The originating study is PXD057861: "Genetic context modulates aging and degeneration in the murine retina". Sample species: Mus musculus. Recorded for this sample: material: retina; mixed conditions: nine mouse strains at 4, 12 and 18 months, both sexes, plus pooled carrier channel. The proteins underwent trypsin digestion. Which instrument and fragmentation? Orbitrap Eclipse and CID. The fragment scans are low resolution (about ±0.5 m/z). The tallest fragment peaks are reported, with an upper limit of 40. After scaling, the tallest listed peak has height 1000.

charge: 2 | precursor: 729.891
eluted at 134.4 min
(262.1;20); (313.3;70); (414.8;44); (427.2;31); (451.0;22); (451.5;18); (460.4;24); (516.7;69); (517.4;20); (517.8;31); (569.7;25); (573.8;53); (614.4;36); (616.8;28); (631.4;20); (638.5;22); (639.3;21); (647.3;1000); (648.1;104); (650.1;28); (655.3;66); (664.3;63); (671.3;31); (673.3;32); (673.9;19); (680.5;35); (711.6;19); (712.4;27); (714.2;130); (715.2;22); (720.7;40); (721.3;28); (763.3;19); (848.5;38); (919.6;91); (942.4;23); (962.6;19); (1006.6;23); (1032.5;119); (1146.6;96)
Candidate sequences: {"[+304.2071]-LVNGC[+57.0215]ALNFF": 0.99}
Elemental formula: C61[13C]7H104N14[15N]2O17S | Calculated mass: 1457.7662 Da | Share of listed intensity explained: 21% | Cleavages seen: 6 of 9 | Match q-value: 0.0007 | Protein match: NADH dehydrogenase [ubiquinone] 1 alpha subcomplex subunit 8 (Ndufa8, Q9DCJ5) | Position in protein: 62-71 | Species: Mus musculus | Residues whose order the peaks leave open: L1-V2, G4-C5
Fragment annotation: 1032.5 (b7) | 1146.6 (b8) | 919.6 (b6) | 313.3 (y2) | 848.5 (b5) | 614.4 (b3-NH3) | 427.2 (y3) | 942.4 (y8) | 631.4 (b3) | 517.4 (b2)